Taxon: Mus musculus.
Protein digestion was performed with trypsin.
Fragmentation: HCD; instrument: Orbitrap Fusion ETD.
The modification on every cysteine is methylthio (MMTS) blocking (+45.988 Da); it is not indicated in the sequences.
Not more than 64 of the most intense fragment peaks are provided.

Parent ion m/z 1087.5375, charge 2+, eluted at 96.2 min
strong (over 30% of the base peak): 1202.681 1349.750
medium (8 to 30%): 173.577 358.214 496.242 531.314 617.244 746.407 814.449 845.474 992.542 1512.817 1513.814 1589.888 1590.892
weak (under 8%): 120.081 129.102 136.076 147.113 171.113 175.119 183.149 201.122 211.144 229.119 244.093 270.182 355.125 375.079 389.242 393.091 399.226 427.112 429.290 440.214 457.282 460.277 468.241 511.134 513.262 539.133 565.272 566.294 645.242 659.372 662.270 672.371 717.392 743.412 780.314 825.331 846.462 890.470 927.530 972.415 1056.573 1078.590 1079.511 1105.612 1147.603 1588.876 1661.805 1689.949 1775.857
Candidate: LGVENCYFPIFVSQAALEK
Match confidence: firm
Molecular formula: C100H152N22O28S2; Backbone bonds with an ion: 16 of 18; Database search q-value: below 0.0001; From protein: Bifunctional glutamate/proline--tRNA ligase (Eprs1, Q8CGC7); Protein positions: 1071-1089; Organism: Mus musculus; Observed mass: 2173.060 Da; Order taken from the database: L1-G2, L17-E18
Annotated peaks:
1202.68,y11+
1349.75,y12+
746.41,y7+
992.54,y9+
496.24,b5-NH3+
1513.81,y13+ iso1
1512.82,y13+
845.47,y8+
358.21,int(FPI)
531.31,y5+
136.08,imm Y
120.08,imm F
389.24,y3+
457.28,int(PIFV)
1105.61,y10+
427.11,int(NCY)
399.23,b4+
1775.86,y15+
270.18,b3+
460.28,y4+
1661.81,y14+
211.14,int(PI)
129.10,y1-H2O+
393.09,int(ENC)
659.37,y6+
645.24,b6-NH3+
244.09,int(EN)
662.27,b6+
171.11,b2+
147.11,y1+
672.37,int(PIFVSQ)
183.15,int(PI-CO)
201.12,int(VE-CO)
825.33,b7+
229.12,int(VE)
375.08,int(ENC-H2O)
513.26,b5+